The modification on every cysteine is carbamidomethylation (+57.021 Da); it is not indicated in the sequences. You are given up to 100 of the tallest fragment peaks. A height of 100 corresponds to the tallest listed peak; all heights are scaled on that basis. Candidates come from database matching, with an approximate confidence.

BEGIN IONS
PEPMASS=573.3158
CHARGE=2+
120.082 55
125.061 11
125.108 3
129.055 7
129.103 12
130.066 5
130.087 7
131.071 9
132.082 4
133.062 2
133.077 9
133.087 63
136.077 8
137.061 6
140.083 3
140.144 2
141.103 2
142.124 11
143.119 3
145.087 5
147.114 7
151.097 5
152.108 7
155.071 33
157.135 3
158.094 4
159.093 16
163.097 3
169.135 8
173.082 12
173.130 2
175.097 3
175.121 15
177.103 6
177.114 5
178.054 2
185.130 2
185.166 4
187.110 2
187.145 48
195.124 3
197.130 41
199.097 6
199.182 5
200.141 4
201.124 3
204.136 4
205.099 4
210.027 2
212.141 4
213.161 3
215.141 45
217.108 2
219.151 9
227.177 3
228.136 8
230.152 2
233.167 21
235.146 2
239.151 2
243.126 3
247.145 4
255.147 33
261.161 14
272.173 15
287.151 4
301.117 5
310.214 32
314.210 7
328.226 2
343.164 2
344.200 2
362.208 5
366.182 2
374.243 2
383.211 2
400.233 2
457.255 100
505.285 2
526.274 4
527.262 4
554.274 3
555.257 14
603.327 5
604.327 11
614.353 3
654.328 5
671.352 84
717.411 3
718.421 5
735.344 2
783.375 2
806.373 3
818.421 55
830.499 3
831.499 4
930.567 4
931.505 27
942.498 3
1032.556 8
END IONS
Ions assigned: y1 +K at 147.114 | y2 +G at 204.136 | y4 +GL at 374.243 | y5 +M at 505.285 | y7 +DD at 735.344 | y8 +A at 806.373 | y10 +LL at 1032.556 | b2 +LL at 227.177 | b9 at 942.498 | y1-H2O at 129.103 | y1-NH3 at 130.087 | y2-NH3 at 187.110 | a2 at 199.182
Possible peptides:
#1 LLLADDMGLGK (highly likely)
Modifications: none
Molecular formula: C50H88N12O16S
Monoisotopic mass: 1144.6162 Da
Error: +0.7 ppm
Explained intensity: 6%
Bond coverage: 8 of 10
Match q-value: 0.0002
From protein: SWI/SNF-related matrix-associated actin-dependent regulator of chromatin subfamily A-like protein 1 (SMARCAL1, Q9NZC9)
Location: 454-464
Organism: Homo sapiens
Order not fixed by the main ion series: G8-L9

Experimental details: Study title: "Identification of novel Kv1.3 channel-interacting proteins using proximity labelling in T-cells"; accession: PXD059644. Origin (species): Homo sapiens. Recorded for this sample: strain: Jurkat clone E6-1; material: cells; medium: RPMI-1640 with 10% FBS. The protein sample was treated with trypsin for digestion. Instrument: Q Exactive. The software merged each recognised isotope cluster into one peak at charge 1.